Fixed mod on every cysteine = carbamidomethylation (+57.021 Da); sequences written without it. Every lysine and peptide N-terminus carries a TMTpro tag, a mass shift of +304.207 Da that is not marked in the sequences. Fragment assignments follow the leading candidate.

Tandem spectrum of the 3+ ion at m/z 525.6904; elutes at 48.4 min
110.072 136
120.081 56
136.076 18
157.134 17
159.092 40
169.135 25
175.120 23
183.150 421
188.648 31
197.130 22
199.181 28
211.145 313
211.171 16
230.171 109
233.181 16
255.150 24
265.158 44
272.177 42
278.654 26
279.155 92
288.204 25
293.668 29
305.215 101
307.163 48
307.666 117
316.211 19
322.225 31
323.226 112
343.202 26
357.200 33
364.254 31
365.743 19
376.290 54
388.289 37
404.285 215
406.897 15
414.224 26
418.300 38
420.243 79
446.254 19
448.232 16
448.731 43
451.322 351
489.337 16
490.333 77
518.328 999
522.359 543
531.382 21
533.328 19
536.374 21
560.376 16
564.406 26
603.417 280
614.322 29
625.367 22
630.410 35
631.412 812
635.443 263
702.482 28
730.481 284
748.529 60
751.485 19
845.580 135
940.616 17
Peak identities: 518.328 is b2, 631.412 is b3, 522.359 is y2, 183.150 is internal PI-CO, 451.322 is y1, 211.145 is internal PI, 730.481 is b4, 603.417 is a3, 635.443 is y3, 404.285 is b1, 845.580 is y5, 305.215 is whole tag, 490.333 is a2, 748.529 is y4, 376.290 is a1, 702.482 is a4, 169.135 is internal VP-CO, 197.130 is internal VP, 940.616 is b6
Possible peptides:
- VNIVPILAK (prob. 50%)
- VNIVPLIAK (prob. 50%)
Precursor neutral mass: 1574.049 Da

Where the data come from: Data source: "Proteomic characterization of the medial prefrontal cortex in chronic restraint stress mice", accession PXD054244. Sample source (organism): Mus musculus. Sample conditions: material: medial prefrontal cortex. Proteolytic enzyme: trypsin. Spectrometer: Orbitrap Fusion Lumos.